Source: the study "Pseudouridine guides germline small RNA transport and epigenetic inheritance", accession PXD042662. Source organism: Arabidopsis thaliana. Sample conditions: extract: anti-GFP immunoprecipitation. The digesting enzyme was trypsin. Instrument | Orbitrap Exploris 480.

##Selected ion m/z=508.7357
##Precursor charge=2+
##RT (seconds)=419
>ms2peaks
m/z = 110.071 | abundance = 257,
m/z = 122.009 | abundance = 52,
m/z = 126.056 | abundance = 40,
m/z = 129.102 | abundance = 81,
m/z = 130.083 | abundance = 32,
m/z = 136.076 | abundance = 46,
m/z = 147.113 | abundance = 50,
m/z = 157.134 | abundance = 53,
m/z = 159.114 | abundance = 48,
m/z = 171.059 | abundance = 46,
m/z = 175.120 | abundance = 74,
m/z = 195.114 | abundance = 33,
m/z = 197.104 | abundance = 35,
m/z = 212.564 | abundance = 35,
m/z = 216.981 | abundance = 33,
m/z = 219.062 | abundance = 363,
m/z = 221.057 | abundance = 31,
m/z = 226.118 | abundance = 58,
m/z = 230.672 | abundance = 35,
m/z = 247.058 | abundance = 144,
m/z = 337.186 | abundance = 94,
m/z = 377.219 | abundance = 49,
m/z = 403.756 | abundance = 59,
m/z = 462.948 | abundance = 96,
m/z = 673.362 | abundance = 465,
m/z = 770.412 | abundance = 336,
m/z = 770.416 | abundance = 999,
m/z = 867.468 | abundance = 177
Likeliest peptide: C(+45.99)PPPQTTAR
Match probability: 98%
Not ruled out: none
Molecular formula: C41H69N13O13S2
Mass error: -1.1 ppm
Backbone bonds with an ion: 4 of 8
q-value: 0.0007
Order not shown by the fragments: P4-A8
Fragment ions: 122.009 [a1], 175.120 [y1], 195.114 [internal PP], 219.062 [a2], 226.118 [internal PQ], 247.058 [b2], 337.186 [y6^2], 673.362 [y6], 770.416 [y7], 867.468 [y8]